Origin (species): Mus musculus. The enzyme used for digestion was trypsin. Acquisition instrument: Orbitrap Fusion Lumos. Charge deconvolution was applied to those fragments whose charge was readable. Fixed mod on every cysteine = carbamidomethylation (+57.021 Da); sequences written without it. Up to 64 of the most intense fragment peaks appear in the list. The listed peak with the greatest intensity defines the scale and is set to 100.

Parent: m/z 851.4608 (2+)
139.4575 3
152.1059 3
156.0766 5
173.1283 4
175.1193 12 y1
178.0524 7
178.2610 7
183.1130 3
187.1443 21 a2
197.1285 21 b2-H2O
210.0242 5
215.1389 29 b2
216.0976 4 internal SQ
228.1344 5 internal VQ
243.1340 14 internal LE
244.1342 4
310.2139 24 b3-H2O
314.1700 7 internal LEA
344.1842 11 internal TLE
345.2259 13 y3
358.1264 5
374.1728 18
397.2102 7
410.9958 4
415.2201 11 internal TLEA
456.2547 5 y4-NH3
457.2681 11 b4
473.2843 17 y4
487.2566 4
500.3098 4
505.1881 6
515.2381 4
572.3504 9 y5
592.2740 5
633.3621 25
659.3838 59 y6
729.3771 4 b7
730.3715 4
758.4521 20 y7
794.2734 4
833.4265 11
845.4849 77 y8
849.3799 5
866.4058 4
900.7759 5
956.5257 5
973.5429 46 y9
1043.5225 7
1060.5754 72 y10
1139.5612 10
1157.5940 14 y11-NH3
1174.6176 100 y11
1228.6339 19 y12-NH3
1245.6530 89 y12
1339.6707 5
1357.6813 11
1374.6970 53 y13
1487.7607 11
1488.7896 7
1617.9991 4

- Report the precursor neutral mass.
  1700.907 Da, i.e. (m/z − 1.00728) × 2.

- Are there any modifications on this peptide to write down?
  The answer is no.

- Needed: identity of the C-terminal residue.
  R, that is, arginine.

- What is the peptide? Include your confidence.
  ITLEANSQSVSVQGIR (99%)